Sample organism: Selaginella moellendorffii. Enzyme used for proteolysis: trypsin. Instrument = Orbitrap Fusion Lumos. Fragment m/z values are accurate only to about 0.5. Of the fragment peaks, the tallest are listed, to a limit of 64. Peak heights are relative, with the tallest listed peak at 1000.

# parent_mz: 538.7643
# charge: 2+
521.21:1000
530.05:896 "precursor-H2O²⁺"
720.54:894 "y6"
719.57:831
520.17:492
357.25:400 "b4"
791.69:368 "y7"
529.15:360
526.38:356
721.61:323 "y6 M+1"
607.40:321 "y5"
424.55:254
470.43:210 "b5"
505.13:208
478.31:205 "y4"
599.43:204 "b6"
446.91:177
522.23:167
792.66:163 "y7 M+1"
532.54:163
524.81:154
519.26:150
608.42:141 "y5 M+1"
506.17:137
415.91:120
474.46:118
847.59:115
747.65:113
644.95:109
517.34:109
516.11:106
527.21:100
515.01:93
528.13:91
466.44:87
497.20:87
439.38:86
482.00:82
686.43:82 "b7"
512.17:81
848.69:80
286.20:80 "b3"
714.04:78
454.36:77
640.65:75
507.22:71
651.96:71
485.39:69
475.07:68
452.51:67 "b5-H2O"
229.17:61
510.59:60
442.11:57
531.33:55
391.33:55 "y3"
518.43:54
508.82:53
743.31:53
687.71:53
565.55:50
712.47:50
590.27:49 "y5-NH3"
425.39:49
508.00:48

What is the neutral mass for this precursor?
The value is 1075.514 Da, the product of (m/z − 1.00728) and 2.

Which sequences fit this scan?
DGLALESTDR
Match probability: 99%